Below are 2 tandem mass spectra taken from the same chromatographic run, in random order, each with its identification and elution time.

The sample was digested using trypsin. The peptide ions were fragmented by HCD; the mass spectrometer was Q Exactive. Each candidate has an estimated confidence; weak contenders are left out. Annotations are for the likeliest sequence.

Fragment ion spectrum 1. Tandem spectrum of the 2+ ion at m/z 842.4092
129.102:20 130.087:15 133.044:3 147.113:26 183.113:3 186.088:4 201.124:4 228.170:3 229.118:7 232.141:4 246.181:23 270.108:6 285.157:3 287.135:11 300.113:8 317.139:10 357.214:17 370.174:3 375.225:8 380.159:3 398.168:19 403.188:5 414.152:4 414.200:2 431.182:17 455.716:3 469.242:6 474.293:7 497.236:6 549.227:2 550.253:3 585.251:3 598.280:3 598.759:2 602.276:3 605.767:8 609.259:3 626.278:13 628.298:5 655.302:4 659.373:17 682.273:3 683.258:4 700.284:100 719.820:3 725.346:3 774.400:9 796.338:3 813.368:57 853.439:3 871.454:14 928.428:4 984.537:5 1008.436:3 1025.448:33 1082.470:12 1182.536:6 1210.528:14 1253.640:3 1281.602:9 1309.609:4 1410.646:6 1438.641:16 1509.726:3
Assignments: y1-H2O at 129.10, y1-NH3 at 130.09, a1 at 133.04, y1 at 147.11, int(GQ) at 186.09, int(DL-CO) at 201.12, y2-H2O at 228.17, int(DL) at 229.12, y2 at 246.18, int(PGD) at 270.11, int(GQV) at 285.16, b2-NH3 at 300.11, b2 at 317.14, y3-H2O at 357.21, y3 at 375.23, int(PN[+0.9840]GQ) at 398.17, a3 at 403.19, b3-NH3 at 414.15, int(GQVE) at 414.20, b3 at 431.18, b8++ at 455.72, y4 at 474.29, int(PN[+0.9840]GQV) at 497.24, b5 at 585.25, b11++ at 605.77, int(PN[+0.9840]GQVE) at 626.28, b12++ at 655.30, y6 at 659.37, b6-H2O at 682.27, b6-NH3 at 683.26, b6 at 700.28, b13++ at 719.82, y7 at 774.40, b7-NH3 at 796.34, b7 at 813.37, y8-H2O at 853.44, y8 at 871.45, y9 at 984.54, b9 at 1025.45, b10 at 1082.47, a11 at 1182.54, b11 at 1210.53, y12 at 1253.64, a12 at 1281.60, b12 at 1309.61, a13 at 1410.65, b13 at 1438.64
Proposed peptide: C[+57.0215]RNPGDLPN[+0.9840]GQVEVK (99%)
Retention time: 38.5 min

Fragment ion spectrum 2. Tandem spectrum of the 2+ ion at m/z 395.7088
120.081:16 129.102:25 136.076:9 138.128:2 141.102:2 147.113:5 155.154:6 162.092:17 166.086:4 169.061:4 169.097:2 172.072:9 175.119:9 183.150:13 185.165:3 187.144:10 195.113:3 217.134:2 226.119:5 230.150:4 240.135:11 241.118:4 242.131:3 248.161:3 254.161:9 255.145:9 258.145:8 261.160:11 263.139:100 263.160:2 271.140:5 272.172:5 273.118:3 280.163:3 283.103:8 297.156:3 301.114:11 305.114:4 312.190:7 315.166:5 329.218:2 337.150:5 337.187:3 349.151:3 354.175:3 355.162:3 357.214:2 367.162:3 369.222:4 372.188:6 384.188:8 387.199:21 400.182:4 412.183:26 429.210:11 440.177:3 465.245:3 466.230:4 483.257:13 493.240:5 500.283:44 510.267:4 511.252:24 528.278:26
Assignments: imm(F) at 120.08, y1 at 166.09, int(GN) at 172.07, a2 at 230.15, b2-H2O at 240.14, b2-NH3 at 241.12, b2 at 258.15, y2 at 263.14, int(GNV) at 271.14, int(EGN-H2O) at 283.10, b3-H2O at 297.16, int(EGN) at 301.11, b3 at 315.17, precursor-NH3++ at 387.20, int(EGNV) at 400.18, b4-NH3 at 412.18, b4 at 429.21, a5 at 500.28, b5-H2O at 510.27, b5-NH3 at 511.25, b5 at 528.28
Proposed peptide: KEGNVPF (95%)
Retention time: 39.1 min